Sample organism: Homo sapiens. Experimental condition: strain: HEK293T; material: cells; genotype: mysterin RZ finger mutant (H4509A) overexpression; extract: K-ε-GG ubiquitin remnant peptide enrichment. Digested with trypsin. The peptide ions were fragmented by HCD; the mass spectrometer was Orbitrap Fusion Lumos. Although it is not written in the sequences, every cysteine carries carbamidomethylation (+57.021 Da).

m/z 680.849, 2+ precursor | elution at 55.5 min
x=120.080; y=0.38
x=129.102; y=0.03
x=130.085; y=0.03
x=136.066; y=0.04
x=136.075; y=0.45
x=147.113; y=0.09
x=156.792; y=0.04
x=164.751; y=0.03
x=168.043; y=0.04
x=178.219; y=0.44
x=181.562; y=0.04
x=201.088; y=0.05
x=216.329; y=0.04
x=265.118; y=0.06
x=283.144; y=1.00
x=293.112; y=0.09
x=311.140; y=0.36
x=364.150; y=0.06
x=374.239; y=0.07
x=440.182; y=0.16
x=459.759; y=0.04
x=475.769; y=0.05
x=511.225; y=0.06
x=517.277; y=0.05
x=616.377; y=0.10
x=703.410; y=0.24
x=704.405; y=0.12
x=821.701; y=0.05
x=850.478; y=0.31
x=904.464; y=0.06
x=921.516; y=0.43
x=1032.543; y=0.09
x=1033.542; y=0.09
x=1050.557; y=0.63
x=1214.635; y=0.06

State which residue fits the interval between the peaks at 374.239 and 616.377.
gap=242.138; residue=lysine (K) with a diglycine remnant of ubiquitin; residue mass=242.138

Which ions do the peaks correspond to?
147.113 y(1) +K, 374.239 y(3) +NL, 616.377 y(4) +K[GG], 703.410 y(5) +S, 850.478 y(6) +F, 921.516 y(7) +A, 1050.557 y(8) +E, 311.140 b(2) +FY, 440.182 b(3) +E, 129.102 y(1)-H2O, 130.085 y(1)-NH3, 1032.543 y(8)-H2O, 283.144 a(2), 201.088 EA internal, 265.118 YE-CO internal, 293.112 YE internal, 364.150 YEA internal, 120.080 Imm-F, 136.075 Imm-Y, 1033.542 y(8)-H2O isotope

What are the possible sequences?
FYEAFSK[GG]NLK
Confidence: high, 99%